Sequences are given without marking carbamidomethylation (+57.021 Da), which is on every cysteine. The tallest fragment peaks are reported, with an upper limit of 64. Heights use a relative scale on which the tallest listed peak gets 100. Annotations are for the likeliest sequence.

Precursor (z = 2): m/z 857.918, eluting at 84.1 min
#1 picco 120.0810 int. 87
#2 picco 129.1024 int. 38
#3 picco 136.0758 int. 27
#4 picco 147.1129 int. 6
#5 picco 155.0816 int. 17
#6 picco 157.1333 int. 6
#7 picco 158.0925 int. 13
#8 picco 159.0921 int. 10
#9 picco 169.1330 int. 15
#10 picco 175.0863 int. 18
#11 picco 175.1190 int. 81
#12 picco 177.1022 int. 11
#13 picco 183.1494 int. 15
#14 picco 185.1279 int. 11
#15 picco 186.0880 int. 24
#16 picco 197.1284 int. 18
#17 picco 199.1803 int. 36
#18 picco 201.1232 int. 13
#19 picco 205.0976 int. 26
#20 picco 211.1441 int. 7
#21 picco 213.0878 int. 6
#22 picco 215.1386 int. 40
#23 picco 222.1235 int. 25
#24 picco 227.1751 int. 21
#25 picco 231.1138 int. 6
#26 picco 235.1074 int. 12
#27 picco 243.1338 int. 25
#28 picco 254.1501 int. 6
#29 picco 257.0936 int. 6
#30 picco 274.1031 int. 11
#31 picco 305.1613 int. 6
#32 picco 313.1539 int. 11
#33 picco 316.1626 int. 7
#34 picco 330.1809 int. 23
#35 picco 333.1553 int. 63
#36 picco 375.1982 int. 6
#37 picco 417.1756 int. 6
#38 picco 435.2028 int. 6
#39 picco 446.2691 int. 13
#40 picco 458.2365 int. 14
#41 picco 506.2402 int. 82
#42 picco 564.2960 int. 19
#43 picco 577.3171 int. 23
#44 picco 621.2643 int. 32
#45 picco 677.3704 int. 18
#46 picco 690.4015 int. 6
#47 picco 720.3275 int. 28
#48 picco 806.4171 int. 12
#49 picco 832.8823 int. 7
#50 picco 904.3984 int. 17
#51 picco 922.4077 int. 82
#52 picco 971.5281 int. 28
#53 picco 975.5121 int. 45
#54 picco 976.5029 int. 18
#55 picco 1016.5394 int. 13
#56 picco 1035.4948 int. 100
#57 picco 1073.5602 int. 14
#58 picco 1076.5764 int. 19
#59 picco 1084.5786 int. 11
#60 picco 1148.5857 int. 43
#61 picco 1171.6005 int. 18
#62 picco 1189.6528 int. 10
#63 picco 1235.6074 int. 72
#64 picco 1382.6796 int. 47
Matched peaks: 175.1190 -> y1 +R, 375.1982 -> y3 +AE, 506.2402 -> y4 +M, 621.2643 -> y5 +D, 720.3275 -> y6 +V, 922.4077 -> y7 +W[Oxidation], 1035.4948 -> y8 +L, 1148.5857 -> y9 +L, 1235.6074 -> y10 +S, 1382.6796 -> y11 +F, 205.0976 -> b2 +FG, 333.1553 -> b3 +Q, 158.0925 -> y1-17, 904.3984 -> y7-18, 177.1022 -> a2, 305.1613 -> a3, 186.0880 -> internal-GQ, 199.1803 -> internal-LL-28, 201.1232 -> internal-SL, 227.1751 -> internal-LL, 235.1074 -> internal-FS, 316.1626 -> internal-LW[Oxidation], 417.1756 -> internal-W[Oxidation]VD, 120.0810 -> imm F, 159.0921 -> imm W
Proposed peptide: FGQFSLLW[Oxidation]VDMAER (very strong)
Mods: oxidation on W8 | Calculated mass: 1713.8185 Da | Bonds covered: 11 of 13 | Neutral mass: 1713.821 Da

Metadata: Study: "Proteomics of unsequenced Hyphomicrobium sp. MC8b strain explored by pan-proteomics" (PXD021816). The specimen is from Hyphomicrobium sp. MC8b. The sample: strain: MC8b; material: cells; medium: mineral minimal medium; time: exponential phase; genome: PRJEB40967. The proteins had been digested by trypsin. Recorded on Q Exactive HF.